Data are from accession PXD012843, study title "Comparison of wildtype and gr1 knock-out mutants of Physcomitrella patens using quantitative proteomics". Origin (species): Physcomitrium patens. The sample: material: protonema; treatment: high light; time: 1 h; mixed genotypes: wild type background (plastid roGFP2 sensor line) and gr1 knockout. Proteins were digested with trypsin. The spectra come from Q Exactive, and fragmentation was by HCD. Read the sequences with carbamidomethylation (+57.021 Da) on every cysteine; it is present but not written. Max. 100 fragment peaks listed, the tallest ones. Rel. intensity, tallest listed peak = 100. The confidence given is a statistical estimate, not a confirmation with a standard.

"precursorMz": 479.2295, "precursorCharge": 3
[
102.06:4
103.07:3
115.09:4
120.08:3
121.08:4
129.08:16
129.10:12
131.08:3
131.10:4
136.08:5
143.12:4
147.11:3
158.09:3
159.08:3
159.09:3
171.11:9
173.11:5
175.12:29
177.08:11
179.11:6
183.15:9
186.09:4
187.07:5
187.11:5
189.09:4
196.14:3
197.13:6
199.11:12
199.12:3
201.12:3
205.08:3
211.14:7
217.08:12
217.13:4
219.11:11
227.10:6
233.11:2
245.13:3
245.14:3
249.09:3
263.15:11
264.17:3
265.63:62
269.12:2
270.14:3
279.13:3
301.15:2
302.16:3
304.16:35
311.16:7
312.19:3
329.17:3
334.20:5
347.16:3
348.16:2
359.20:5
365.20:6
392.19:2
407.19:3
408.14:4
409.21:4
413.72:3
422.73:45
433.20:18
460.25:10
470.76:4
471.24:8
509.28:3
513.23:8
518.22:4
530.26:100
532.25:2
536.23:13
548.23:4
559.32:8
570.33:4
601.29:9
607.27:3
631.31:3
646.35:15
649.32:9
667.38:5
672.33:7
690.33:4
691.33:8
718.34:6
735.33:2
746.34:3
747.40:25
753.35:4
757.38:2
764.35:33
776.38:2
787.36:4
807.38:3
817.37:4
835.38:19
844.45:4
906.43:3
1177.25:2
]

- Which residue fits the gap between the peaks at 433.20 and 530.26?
  The residue mass of proline (P) is 97.05, which matches the gap of 97.06.

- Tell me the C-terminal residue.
  Arginine, R.

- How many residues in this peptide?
  12 residues in total.

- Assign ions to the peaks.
  175.12 is y1 | 304.16 is y2 | 433.20 is y3 | 530.26 is y4 | 265.63 is y4++ | 601.29 is y5 | 301.15 is y5++ | 672.33 is y6 | 787.36 is y7 | 407.19 is b3 | 536.23 is b4 | 649.32 is b5 | 764.35 is b6 | 835.38 is b7 | 906.43 is b8 | 158.09 is y1-NH3 | 513.23 is y4-NH3 | 518.22 is b4-H2O | 631.31 is b5-H2O | 746.34 is b6-H2O | 817.37 is b7-H2O | 264.17 is a2 | 807.38 is a7 | 718.34 is precursor++ | 159.08 is int. DA-CO | 187.07 is int. DA | 199.11 is int. PE-CO | 227.10 is int. PE | 408.14 is int. YDE | 102.06 is E immonium | 136.08 is Y immonium

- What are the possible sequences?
  KYDEIDAAPEER [confident, 99%]

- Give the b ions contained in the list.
  b3, b4, b5, b6, b7 and b8.

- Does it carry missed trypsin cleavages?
  The number of missed sites is 1: after K1.

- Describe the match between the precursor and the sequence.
  Theory gives m/z 479.2282; the error is then +2.8 ppm.